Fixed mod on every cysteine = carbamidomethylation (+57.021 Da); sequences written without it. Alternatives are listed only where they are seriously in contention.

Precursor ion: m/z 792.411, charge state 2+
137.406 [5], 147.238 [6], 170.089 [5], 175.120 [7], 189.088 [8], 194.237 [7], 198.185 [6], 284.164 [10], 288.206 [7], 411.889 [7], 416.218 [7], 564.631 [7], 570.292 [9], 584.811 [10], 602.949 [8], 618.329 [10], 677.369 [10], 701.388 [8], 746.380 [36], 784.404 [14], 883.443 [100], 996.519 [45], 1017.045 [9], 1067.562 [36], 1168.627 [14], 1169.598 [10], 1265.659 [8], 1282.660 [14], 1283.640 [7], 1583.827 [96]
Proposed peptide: TSLNTALHQNSELR [firm, 99%]
Modifications: none
Matched intensity: 79%
Cleavages seen: 10 of 13
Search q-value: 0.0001
Order taken from the database: T1-S2, N10-E12
Peak annotations: y1 175.120; y2 288.206; y5 618.329; y6 746.380; y7 883.443; y8 996.519; y9 1067.562; y10 1168.627; y10++ 584.811; y11 1282.660; b2 189.088; b4 416.218; b7 701.388; b3-H2O 284.164; b6-H2O 570.292; precursor 1583.827

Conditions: The study's record names Spodoptera frugiperda and Trichoplusia ni. Sample details: strain: High Five; material: cells; extract: tryptic peptides, high pH reversed-phase prefractionated; method: MaxQuant Andromeda peak list, HCD FTMS. Proteolysis was carried out with trypsin. These are deconvoluted peaks, so an ion of higher charge, the precursor included, can appear at its 1+ m/z.